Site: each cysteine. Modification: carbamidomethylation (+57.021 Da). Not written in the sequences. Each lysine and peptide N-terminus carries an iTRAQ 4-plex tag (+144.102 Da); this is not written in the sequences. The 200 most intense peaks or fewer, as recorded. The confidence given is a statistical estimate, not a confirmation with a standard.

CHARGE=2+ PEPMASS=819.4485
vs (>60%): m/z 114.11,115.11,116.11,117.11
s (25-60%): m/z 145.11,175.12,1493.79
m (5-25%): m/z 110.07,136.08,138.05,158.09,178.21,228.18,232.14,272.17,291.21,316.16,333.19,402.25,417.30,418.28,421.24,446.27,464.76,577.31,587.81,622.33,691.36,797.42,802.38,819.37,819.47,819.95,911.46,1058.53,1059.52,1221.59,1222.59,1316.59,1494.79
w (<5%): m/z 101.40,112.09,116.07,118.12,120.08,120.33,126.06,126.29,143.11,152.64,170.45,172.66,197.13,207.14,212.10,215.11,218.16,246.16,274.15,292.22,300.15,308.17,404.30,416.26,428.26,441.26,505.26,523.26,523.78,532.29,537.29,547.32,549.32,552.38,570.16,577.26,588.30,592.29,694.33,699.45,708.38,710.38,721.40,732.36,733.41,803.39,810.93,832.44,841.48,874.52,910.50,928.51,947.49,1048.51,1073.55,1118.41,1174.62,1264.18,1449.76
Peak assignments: 175.12 (y1), 232.14 (y2), 333.19 (y3), 446.27 (y4), 547.32 (y5), 710.38 (y6), 797.42 (y7), 911.46 (y8), 1058.53 (y9), 1221.59 (y10), 417.30 (b1), 841.48 (b4), 928.51 (b5), 464.76 (b5²⁺), 158.09 (y1-NH3), 215.11 (y2-NH3), 316.16 (y3-NH3), 428.26 (y4-H2O), 910.50 (b5-H2O), 537.29 (b6-H2O²⁺), 1174.62 (b7-H2O), 587.81 (b7-H2O²⁺), 588.30 (b7-NH3²⁺), 552.38 (a2), 699.45 (a3), 810.93 (precursor-NH3²⁺), 112.09 (immonium R-NH3), 120.08 (immonium F), 136.08 (immonium Y), 145.11 (cleaved tag), 114.11 (reporter), 115.11 (reporter), 116.11 (reporter), 117.11 (reporter), 118.12 (reporter isotope), 1059.52 (y9 isotope), 1222.59 (y10 isotope)
Putative peptide: KYFNSYTLTGR - 0.99
Modifications: only the fixed ones; Monoisotopic mass: 1636.8817 Da; Intensity explained: 64%; Protein: ATP synthase F(0) complex subunit k, mitochondrial (Atp5mk, Q78IK2); Residues: 17-27; Organism: Mus musculus; Neutral mass: 1636.882 Da; Order not fixed by the main ion series: none

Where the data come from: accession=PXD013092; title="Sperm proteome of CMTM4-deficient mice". Origin (species): Mus musculus. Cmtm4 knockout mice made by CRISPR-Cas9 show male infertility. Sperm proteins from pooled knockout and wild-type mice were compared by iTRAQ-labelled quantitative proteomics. Sample details: material: sperm; itraq mix: Cmtm4 knockout and wild type. Proteins were cut into peptides with trypsin. Recorded on Q Exactive.